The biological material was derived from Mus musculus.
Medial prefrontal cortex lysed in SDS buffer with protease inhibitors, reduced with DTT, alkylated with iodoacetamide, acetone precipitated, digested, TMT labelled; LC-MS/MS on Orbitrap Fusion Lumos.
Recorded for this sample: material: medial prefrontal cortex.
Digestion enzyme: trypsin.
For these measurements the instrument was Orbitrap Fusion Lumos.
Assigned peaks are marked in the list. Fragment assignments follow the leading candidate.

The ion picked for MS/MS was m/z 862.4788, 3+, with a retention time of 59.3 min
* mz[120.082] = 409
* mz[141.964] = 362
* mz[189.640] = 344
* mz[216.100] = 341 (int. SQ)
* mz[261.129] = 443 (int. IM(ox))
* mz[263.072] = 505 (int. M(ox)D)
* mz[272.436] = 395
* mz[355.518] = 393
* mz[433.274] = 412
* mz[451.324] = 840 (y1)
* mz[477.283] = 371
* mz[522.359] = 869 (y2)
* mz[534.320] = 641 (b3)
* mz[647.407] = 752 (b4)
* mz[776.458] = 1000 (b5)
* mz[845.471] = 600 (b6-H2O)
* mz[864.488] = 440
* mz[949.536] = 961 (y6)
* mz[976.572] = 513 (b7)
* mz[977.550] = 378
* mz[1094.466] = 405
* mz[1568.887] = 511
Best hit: (tmtpro)-GTALESLIM(ox)DITAPDSQAK(tmtpro), high, 90%
Formula: C99[13C]14H191N23[15N]4O38S
Monoisotopic mass: 2584.3915 Da
Error: +8.9 ppm
Bonds covered: 7 of 18
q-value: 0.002
Organism: Mus musculus
Precursor neutral mass: 2584.415 Da